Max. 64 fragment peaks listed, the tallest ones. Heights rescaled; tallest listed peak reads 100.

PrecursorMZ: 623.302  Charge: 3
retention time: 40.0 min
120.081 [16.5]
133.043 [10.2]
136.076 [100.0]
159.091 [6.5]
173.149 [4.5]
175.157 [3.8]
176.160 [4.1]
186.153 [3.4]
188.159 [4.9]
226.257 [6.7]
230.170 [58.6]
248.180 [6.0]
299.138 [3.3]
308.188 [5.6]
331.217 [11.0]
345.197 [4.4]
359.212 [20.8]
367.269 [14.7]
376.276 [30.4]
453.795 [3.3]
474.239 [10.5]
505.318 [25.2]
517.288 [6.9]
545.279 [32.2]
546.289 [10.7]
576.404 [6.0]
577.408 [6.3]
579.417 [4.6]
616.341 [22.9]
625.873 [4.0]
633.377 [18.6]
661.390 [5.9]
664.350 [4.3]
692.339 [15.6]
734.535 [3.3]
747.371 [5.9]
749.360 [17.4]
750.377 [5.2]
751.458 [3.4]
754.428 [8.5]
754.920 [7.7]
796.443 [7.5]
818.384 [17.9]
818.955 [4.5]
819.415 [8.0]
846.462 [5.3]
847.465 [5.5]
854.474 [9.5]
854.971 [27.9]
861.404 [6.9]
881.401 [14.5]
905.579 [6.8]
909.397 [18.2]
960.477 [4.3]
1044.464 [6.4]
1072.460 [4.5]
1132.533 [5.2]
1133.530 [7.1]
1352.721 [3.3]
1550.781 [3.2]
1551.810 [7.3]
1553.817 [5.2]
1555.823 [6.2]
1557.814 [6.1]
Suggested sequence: (+229.16)-DEAFGC(+57.02)YYQEK(+229.16) 99%
Monoisotopic mass: 1866.8864 Da; Bond coverage: 10 of 10; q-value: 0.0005; Order not shown by the fragments: none
Peak identities: {"120.08": "imm F", "133.04": "imm C(cam)", "136.08": "imm Y", "230.17": "cleaved tag", "308.19": "y3-H2O^2", "345.20": "b1", "376.28": "y1", "474.24": "b2", "505.32": "y2", "545.28": "b3", "633.38": "y3", "664.35": "a4", "692.34": "b4", "749.36": "b5", "796.44": "y4", "881.40": "a6", "909.40": "b6", "1044.46": "a7", "1072.46": "b7"}

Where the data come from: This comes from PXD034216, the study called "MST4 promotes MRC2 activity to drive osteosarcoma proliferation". In terms of species, the sample is from Homo sapiens. Sample details: strain: SaOS-2; material: osteosarcoma cells; tmt mix: MST4 overexpression and empty vector control, three replicates each. Enzymatic digestion was performed using trypsin. Fragment spectra were generated by HCD and measured on Orbitrap Fusion.